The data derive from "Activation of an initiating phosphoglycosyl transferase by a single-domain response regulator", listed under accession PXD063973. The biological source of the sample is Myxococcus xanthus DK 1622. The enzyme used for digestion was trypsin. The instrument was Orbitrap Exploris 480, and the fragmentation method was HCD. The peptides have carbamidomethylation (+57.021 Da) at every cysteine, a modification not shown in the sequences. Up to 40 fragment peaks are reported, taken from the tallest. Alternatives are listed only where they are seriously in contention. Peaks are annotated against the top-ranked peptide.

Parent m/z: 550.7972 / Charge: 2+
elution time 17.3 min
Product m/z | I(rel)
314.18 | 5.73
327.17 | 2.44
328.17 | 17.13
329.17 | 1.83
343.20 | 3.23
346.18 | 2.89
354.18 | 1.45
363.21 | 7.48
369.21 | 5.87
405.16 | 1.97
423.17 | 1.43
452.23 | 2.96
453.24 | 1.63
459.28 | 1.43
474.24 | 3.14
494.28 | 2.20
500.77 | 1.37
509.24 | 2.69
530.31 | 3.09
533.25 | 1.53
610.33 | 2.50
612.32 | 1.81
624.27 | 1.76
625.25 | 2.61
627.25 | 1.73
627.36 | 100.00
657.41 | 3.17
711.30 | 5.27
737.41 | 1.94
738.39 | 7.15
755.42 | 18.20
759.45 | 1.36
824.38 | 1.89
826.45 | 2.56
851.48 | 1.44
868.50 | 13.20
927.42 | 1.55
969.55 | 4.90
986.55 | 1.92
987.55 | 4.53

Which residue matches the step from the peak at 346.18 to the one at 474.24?
The step is 128.06; glutamine (Q) has residue mass 128.06 and matches it.

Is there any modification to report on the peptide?
No.

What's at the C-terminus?
R, that is, arginine.

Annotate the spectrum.
314.18 is y6++, 328.17 is b3-H2O+, 343.20 is int(TLQ), 346.18 is b3+, 354.18 is int(PANA), 474.24 is b4+, 530.31 is y5+, 610.33 is y6-NH3+, 627.36 is y6+, 738.39 is y7-NH3+, 755.42 is y7+, 851.48 is y8-NH3+, 868.50 is y8+, 969.55 is y9+

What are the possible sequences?
#1 MTLQPANAVR | 99%